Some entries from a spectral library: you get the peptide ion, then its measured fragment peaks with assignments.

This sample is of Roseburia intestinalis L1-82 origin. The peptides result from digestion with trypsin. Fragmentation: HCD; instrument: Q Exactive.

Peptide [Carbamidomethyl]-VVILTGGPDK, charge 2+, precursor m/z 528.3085
74.061 9% [imm(T)]
84.045 10%
84.081 24% [imm(K-NH3)]
86.097 61% [imm(L/I)]
87.056 2%
88.040 2% [imm(D)]
92.137 2%
101.071 5%
102.055 8%
110.071 6%
120.081 15%
127.087 2%
129.066 2%
129.102 100% [a1]
130.050 2%
130.086 4% [y1-NH3]
131.081 2%
136.076 15%
143.118 13%
145.097 2%
147.113 8% [y1]
155.154 2%
157.134 6%
159.092 3%
169.097 2%
171.112 2%
173.092 3%
173.128 15%
175.119 8%
183.149 7%
185.092 2%
185.128 4%
185.165 3% [VI-CO internal]
186.124 3%
187.144 2% [LT-CO internal]
197.128 2% [LT-H2O internal]
199.180 3%
201.123 6%
207.113 2%
211.144 5%
213.160 2% [VI internal]
215.139 3% [LT internal]
216.098 2% [TGG internal]
228.170 51% [a2]
229.118 2%
231.097 2%
244.165 3%
256.165 17% [b2]
359.192 7% [y3]
369.249 3% [b3]
401.202 2%
416.214 5% [y4]
429.246 2%
473.235 9% [y5]
474.255 2%
551.253 2%
571.234 2%
574.282 13% [y6]
602.807 3%
633.329 2%
659.350 4%
687.366 12% [y7]
800.450 26% [y8]
899.520 7% [y9]
Assignment confidence: 0.85